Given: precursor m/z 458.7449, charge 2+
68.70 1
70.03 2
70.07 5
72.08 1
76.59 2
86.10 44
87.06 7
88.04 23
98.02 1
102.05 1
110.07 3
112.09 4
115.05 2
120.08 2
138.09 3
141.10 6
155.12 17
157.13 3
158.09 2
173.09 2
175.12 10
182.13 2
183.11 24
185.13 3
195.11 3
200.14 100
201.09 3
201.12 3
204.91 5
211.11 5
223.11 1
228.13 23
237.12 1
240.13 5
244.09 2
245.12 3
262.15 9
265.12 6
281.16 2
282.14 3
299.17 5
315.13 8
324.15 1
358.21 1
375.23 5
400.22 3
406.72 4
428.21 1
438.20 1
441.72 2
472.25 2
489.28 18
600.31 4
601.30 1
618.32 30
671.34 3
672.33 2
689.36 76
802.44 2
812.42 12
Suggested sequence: NLAENISR
Estimated probability: 0.99
Modifications: none; Precursor mass error: -2.3 ppm; Explained intensity: 79%; Bonds covered: 7 of 7; Stretches of unproven order: none
Peak identities:
- imm(L/I), 86.10
- a1, 87.06
- imm(E), 102.05
- imm(R-NH3), 112.09
- int. LA-CO, 157.13
- y1-NH3, 158.09
- int. AE-CO, 173.09
- y1, 175.12
- int. IS-H2O, 183.11
- int. LA, 185.13
- a2, 200.14
- int. AE, 201.09
- int. IS, 201.12
- b2-NH3, 211.11
- b2, 228.13
- int. EN, 244.09
- y2-NH3, 245.12
- y2, 262.15
- b3-H2O, 281.16
- b3-NH3, 282.14
- b3, 299.17
- int. AEN, 315.13
- y3-NH3, 358.21
- y3, 375.23
- a4, 400.22
- b4, 428.21
- y4-NH3, 472.25
- y4, 489.28
- y5-H2O, 600.31
- y5, 618.32
- y6-H2O, 671.34
- y6-NH3, 672.33
- y6, 689.36
- y7, 802.44

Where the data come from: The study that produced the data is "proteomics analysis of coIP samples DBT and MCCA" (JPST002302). Sample from Mus musculus. Sample details: genotype: wild type; treatment: IgG control pull-down. Cleavage enzyme: trypsin. Instrument: Q Exactive; fragmentation: HCD.